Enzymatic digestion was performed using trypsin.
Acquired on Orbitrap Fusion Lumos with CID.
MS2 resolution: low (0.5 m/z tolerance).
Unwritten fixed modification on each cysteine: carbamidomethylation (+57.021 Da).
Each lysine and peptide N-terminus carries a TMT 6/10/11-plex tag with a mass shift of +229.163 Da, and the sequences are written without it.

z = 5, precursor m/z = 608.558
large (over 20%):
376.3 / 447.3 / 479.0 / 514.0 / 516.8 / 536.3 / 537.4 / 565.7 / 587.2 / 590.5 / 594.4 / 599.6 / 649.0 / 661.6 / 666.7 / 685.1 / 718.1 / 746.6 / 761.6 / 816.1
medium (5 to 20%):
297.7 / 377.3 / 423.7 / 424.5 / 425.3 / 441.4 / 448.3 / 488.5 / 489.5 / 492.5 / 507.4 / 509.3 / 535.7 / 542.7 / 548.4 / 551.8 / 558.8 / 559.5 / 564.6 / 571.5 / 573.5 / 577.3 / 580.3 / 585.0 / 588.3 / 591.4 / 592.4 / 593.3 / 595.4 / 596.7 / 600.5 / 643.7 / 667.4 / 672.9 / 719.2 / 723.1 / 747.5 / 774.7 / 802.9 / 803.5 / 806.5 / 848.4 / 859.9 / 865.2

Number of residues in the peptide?
17 residues in total.

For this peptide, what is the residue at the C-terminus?
Lysine (K)

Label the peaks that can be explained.
ion	m/z
y1	376.3
y2	447.3
y3	594.4
y8^2	746.6
y12^3	649.0
b5^2	548.4
b7^2	661.6
b8^2	718.1
b9^2	774.7
b13^3	761.6
b14^3	816.1
y1 isotope	377.3
y2 isotope	448.3
y3 isotope	595.4

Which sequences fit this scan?
YKETDLLILFKDDYFAK
Certainty: 99%